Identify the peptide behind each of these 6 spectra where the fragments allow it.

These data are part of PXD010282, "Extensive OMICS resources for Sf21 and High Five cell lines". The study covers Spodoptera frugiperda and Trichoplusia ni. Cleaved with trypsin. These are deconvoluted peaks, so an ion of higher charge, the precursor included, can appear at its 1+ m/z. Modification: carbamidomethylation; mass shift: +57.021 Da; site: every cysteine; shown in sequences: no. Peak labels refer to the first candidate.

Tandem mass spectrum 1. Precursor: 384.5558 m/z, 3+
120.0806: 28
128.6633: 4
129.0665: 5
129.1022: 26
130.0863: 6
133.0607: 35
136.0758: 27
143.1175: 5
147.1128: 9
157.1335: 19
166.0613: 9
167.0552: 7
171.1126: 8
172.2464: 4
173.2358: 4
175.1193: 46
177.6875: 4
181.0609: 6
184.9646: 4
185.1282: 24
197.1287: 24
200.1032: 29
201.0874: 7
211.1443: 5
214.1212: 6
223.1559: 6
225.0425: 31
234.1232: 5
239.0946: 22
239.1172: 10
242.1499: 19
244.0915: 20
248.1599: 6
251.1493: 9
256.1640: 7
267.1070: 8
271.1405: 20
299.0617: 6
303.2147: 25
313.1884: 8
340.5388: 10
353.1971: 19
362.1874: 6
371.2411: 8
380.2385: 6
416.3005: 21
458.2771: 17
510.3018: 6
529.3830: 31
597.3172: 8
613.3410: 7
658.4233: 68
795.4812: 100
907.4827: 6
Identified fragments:
- 175.1193: y1
- 303.2147: y2
- 416.3005: y3
- 529.3830: y4
- 658.4233: y5
- 795.4812: y6
- 244.0915: b2
- 510.3018: y8-NH3 2+
Candidate peptides:
- DQIHEILKR	0.99
Calculated monoisotopic mass: 1150.6459 Da | Explained intensity: 36% | Protein's organism: Trichoplusia ni | Precursor neutral mass: 1150.646 Da

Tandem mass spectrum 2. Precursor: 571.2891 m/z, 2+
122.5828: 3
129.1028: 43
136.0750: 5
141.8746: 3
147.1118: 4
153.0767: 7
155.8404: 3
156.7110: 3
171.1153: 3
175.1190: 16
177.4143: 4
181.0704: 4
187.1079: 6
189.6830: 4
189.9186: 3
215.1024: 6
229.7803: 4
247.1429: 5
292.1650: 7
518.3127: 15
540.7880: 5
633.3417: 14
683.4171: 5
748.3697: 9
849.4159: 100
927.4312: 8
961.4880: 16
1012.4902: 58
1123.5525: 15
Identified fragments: none
Candidate peptides: unassigned
Precursor neutral mass: 1140.564 Da

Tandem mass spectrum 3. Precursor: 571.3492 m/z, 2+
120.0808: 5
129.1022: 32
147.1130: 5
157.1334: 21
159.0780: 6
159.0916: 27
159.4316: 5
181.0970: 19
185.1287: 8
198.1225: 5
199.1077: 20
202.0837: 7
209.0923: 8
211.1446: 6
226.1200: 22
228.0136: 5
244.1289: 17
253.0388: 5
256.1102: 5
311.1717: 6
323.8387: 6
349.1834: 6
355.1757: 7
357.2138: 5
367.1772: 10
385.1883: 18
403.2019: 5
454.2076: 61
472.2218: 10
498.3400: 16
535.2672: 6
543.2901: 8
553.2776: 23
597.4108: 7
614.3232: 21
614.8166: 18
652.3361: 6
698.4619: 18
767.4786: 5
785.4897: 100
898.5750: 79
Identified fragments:
- 498.3400: y4
- 597.4108: y5
- 698.4619: y6
- 785.4897: y7
- 898.5750: y8
- 244.1289: b2
- 357.2138: b3
- 767.4786: y7-H2O
- 226.1200: b2-H2O
- 211.1446: internal PI
Candidate peptides:
- DKLSTVPILR	0.90
Calculated monoisotopic mass: 1140.6867 Da | Explained intensity: 41% | Protein's organism: Trichoplusia ni | Precursor neutral mass: 1140.684 Da

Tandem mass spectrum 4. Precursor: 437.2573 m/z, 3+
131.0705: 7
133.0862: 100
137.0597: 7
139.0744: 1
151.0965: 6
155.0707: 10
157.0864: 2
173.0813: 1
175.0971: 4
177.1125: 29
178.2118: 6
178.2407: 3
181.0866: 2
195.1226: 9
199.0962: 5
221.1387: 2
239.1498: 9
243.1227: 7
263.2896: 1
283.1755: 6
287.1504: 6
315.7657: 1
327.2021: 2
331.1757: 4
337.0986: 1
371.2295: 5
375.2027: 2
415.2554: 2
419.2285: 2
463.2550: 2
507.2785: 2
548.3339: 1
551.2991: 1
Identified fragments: none
Candidate peptides: unknown
Precursor neutral mass: 1308.750 Da

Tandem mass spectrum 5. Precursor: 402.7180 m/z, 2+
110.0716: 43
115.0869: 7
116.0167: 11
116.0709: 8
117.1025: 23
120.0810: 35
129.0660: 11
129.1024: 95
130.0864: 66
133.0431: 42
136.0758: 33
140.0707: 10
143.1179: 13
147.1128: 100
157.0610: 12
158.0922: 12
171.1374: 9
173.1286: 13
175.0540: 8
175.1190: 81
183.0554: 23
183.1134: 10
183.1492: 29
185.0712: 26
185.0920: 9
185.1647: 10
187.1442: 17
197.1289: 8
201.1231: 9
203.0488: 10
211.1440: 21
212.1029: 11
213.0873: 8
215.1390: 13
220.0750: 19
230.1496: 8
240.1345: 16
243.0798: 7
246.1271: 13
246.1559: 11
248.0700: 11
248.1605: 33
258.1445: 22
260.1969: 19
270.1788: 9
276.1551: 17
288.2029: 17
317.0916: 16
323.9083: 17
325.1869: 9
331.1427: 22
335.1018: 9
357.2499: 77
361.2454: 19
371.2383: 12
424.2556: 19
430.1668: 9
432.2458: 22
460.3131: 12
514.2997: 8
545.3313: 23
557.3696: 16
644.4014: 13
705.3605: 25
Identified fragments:
- 147.1128: y1
- 260.1969: y2
- 357.2499: y3
- 557.3696: y5
- 644.4014: y6
- 248.0700: b2
- 335.1018: b3
- 129.1024: y1-H2O
- 130.0864: y1-NH3
- 270.1788: y5-H2O 2+
- 317.0916: b3-H2O
- 133.0431: a1
- 220.0750: a2
Candidate peptides:
- CSSLPLK	0.90
Calculated monoisotopic mass: 803.4211 Da | Explained intensity: 36% | Protein's organism: Spodoptera frugiperda | Precursor neutral mass: 803.421 Da

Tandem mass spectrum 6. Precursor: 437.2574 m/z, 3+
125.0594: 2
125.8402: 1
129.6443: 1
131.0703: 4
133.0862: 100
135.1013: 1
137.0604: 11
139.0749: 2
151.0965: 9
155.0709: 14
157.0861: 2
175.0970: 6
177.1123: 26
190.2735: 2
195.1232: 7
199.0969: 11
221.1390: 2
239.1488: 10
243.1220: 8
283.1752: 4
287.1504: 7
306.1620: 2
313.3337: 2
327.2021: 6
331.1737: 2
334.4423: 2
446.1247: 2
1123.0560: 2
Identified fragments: none
Candidate peptides: unidentified
Precursor neutral mass: 1308.750 Da